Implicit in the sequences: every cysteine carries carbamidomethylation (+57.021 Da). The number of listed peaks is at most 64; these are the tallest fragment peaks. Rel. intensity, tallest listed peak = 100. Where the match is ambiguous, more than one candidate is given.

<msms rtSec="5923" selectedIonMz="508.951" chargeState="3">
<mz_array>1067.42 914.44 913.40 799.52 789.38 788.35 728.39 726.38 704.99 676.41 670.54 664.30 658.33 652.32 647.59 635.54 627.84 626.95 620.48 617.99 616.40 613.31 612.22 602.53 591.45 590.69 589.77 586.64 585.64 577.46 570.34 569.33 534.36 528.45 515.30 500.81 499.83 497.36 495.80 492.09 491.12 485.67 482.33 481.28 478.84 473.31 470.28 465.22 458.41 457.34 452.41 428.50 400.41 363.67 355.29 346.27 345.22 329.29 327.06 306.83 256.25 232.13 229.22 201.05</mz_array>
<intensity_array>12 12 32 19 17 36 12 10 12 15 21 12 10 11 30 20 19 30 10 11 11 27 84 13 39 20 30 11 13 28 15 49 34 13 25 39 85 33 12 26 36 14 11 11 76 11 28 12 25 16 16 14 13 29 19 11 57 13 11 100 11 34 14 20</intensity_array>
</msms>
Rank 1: VGVVDVTENPGLLGR (almost certain)
Mods: none | Elemental formula: C66H113N19O22 | Theoretical neutral mass: 1523.8308 Da | Explained intensity: 54% | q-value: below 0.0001 | Protein match: Thioredoxin domain-containing protein (A0A8W8I334) | Location: 70-84 | Measured neutral mass: 1523.831 Da | Stretches of unproven order: V1-V3, G14-R15
Labelled peaks: 306.83 (y6 2+), 612.22 (y6), 478.84 (y9 2+), 345.22 (y3), 569.33 (b6), 232.13 (y2), 534.36 (b11 2+), 497.36 (y5-H2O), 913.40 (b9), 647.59 (b13 2+), 363.67 (y7 2+), 470.28 (b5), 613.31 (y6 isotope), 458.41 (y4), 515.30 (y5), 635.54 (y12 2+), 799.52 (b8), 355.29 (b4), 457.34 (b9 2+), 570.34 (b6 isotope), 428.50 (y8 2+), 528.45 (y10 2+), 400.41 (b8 2+), 914.44 (b9 isotope), 652.32 (b7-H2O), 256.25 (b3), 726.38 (y7)

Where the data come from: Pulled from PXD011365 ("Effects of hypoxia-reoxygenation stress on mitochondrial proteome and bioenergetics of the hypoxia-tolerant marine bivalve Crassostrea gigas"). Sample from Magallana gigas. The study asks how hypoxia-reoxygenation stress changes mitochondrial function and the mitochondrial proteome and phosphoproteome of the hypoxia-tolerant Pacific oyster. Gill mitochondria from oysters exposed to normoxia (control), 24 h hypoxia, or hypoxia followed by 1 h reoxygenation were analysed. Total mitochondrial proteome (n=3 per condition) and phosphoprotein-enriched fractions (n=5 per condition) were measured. Experimental condition: material: gill mitochondria; extract: phosphoprotein-enriched mitochondrial proteins. Peptides were produced with trypsin as the protease. Precursors were fragmented using CID. The fragment scans are low resolution (about ±0.5 m/z).